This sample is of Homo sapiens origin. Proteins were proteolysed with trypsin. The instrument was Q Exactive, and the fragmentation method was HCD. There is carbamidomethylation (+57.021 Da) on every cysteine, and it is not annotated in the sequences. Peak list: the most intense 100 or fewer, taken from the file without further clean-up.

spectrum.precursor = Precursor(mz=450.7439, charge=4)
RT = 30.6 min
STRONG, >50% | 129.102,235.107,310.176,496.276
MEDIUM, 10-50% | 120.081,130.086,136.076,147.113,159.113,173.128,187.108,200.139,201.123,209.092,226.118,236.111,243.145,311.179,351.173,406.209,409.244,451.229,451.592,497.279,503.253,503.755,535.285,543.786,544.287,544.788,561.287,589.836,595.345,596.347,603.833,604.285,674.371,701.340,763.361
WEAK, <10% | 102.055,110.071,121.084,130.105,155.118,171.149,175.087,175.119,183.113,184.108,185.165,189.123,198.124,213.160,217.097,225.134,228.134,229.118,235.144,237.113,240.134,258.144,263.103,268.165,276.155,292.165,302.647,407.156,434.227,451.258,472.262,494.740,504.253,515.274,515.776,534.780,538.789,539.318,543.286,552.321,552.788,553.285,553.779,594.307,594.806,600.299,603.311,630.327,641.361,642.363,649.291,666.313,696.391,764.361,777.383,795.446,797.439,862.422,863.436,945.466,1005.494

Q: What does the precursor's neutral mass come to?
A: Using (m/z − 1.00728) × 4, the mass is 1798.946 Da.

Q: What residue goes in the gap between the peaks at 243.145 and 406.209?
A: The observed gap, 163.064, agrees with the residue mass of tyrosine (Y), 163.063.

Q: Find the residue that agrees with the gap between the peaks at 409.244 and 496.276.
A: Observed 87.032, residue mass 87.032, matched to serine (S).

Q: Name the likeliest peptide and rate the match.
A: NKYGGEKIDVTVSVYK (prob. 0.99)

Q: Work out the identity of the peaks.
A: immonium E = 102.06, y1-H2O = 129.10, y1-NH3 = 130.09, y1-H2O isotope = 130.11, immonium Y = 136.08, y1 = 147.11, b2-H2O = 225.13, b2-NH3 = 226.12, b2 = 243.15, y2-H2O = 292.17, y2 = 310.18, y2 isotope = 311.18, b3 = 406.21, YGGE internal = 407.16, y3 = 409.24, b9-NH3(2+) = 494.74, y4 = 496.28, y4 isotope = 497.28, b9(2+) = 503.25, b9(2+) isotope = 503.76, b9(2+) 2nd isotope = 504.25, b10-H2O(2+) = 543.79, b10(2+) = 552.79, b10(2+) isotope = 553.29, b11-H2O(2+) = 594.31, b11-H2O(2+) isotope = 594.81, y5 = 595.35, y5 isotope = 596.35, b11(2+) = 603.31, b6 = 649.29, y6 = 696.39, b7 = 777.38, b9 = 1005.49

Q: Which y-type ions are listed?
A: y1, y2, y3, y4, y5 and y6.

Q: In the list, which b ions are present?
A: b2, b3, b6, b7, b9, b10 and b11.